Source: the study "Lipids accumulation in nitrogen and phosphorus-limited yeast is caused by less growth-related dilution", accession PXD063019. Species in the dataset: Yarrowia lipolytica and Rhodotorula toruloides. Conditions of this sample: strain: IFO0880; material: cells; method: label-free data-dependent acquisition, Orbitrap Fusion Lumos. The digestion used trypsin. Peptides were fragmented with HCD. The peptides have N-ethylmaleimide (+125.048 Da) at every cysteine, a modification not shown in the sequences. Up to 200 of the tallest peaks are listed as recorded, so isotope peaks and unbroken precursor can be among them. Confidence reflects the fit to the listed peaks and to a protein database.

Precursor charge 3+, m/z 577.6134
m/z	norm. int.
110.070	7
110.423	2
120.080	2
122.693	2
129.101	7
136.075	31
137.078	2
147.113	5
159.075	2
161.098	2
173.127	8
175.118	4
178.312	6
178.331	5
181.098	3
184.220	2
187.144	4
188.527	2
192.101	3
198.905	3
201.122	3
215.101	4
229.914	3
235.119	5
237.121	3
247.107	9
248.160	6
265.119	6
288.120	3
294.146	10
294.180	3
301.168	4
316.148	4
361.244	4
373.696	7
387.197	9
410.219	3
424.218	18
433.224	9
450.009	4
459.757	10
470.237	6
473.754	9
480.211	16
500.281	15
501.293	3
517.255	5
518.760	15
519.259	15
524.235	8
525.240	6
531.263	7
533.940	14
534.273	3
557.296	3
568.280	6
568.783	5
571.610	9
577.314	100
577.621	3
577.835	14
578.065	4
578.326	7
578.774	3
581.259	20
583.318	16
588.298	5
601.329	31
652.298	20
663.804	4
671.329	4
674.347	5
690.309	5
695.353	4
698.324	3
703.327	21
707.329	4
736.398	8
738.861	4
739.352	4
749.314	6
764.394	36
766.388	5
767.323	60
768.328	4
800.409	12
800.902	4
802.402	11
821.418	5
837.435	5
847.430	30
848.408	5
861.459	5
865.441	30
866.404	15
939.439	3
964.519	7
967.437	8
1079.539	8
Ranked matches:
- RTEITYTVDATGEM(ox)K 99%
Elemental formula: C72H119N19O28S | Intensity explained: 56% | Bonds covered: 11 of 14 | Observed mass: 1729.818 Da
Annotated peaks: 129.101 (y1-H2O), 136.075 (imm. Y), 137.078 (imm. Y isotope), 147.113 (y1), 159.075 (internal TG), 173.127 (internal TV-CO), 201.122 (internal TV), 215.101 (internal VD), 237.121 (internal TY-CO), 247.107 (internal TY-H2O), 265.119 (internal TY), 288.120 (internal DAT), 294.146 (y2), 301.168 (b5++), 316.148 (internal TVD), 373.696 (b6-H2O++), 387.197 (b3), 424.218 (b7-H2O++), 433.224 (b7++), 473.754 (b8-H2O++), 480.211 (y4), 500.281 (b4), 531.263 (b9-H2O++), 571.610 (p-H2O+++), 581.259 (y5), 583.318 (b5-H2O), 588.298 (y6-CH4SO), 601.329 (b5), 652.298 (y6), 703.327 (y7-CH4SO), 736.398 (a6), 749.314 (y7-H2O), 764.394 (b6), 767.323 (y7), 768.328 (y7 isotope), 847.430 (b7-H2O), 848.408 (b7-NH3), 865.441 (b7), 964.519 (b8), 967.437 (y9), 1079.539 (b9)